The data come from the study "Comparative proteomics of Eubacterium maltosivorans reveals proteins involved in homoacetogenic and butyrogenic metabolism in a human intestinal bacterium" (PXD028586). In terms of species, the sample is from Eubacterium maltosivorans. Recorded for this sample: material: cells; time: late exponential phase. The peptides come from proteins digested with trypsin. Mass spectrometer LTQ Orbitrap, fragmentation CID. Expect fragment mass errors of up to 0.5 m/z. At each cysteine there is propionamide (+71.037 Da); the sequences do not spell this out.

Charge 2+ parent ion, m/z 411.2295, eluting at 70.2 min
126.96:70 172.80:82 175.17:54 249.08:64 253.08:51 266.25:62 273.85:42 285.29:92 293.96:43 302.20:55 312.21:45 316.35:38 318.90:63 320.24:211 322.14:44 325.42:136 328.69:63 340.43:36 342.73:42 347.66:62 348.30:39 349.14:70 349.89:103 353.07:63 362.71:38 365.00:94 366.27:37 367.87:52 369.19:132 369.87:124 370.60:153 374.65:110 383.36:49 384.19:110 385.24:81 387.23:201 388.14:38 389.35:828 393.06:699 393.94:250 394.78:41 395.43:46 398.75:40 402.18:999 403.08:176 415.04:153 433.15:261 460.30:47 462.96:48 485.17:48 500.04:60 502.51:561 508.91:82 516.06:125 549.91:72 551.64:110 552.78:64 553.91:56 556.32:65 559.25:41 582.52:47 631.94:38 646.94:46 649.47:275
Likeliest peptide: GDFLTLR
Posterior probability: 85%
Competing matches: another sequence or form (prob. 15%)
Modifications: none; Formula: C37H60N10O11; Monoisotopic mass: 820.4443 Da; Matched intensity: 42%; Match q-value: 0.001; From protein: Carbon monoxide dehydrogenase (CPZ25_018675, A0A4P9CET5); Location: 81-87; Precursor neutral mass: 820.444 Da
Explained peaks: 175.17 -> y1 | 302.20 -> b3-H2O | 320.24 -> b3 | 325.42 -> y5 2+ | 389.35 -> y3 | 402.18 -> prec-H2O 2+ | 433.15 -> b4 | 502.51 -> y4 | 649.47 -> y5